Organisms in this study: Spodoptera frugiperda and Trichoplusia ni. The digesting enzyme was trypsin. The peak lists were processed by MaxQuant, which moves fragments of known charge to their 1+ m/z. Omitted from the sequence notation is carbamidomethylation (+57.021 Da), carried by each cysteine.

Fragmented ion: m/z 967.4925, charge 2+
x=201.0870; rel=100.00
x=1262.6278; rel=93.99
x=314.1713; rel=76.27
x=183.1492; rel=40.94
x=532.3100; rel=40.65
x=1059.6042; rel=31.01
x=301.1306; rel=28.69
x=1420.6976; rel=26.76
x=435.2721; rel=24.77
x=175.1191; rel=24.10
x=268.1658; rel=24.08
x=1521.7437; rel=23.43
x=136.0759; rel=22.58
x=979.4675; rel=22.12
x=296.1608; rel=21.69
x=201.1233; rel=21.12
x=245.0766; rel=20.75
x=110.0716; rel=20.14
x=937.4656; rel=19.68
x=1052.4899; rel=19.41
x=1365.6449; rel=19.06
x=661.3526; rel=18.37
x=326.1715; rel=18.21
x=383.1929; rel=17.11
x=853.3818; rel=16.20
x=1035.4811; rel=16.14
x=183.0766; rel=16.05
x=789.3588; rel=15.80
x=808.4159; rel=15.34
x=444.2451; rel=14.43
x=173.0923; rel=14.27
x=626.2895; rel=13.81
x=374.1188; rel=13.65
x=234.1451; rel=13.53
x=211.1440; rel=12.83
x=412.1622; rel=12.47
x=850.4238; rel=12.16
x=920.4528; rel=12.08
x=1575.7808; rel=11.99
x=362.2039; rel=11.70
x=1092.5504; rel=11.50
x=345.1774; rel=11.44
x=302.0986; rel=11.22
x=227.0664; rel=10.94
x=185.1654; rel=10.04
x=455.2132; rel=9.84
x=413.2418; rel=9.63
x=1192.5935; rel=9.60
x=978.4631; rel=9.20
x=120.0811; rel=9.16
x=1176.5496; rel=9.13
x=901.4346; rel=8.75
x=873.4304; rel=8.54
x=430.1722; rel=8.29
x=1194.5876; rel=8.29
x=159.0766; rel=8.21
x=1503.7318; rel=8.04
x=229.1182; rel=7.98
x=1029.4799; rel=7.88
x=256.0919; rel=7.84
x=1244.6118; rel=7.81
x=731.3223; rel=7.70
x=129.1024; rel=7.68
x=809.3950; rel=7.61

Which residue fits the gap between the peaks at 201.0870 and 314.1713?
Delta = 113.0843; match: leucine or isoleucine (L/I) (residue mass 113.0841).

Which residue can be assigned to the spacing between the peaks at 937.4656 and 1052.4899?
It works out to 115.0243, which fits aspartate (D) (residue mass 115.0269).

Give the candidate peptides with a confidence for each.
1. EAIVTGTPLDEFEGLQSK (prob. 99%)

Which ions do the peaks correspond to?
234.15 [y2]; 362.20 [y3]; 532.31 [y5]; 661.35 [y6]; 808.42 [y7]; 937.47 [y8]; 1052.49 [y9]; 1262.63 [y11]; 1420.70 [y13]; 1521.74 [y14]; 201.09 [b2]; 314.17 [b3]; 413.24 [b4]; 129.10 [y1-H2O]; 345.18 [y3-NH3]; 1244.61 [y11-H2O]; 1503.73 [y14-H2O]; 183.08 [b2-H2O]; 296.16 [b3-H2O]; 173.09 [a2]; 159.08 [int TG]; 183.15 [int PL-CO]; 201.12 [int VT]; 211.14 [int PL]; 227.07 [int DE-H2O]; 229.12 [int LD]; 245.08 [int DE]; 326.17 [int PLD]; 455.21 [int PLDE]; 731.32 [int PLDEFE]; 120.08 [immonium F]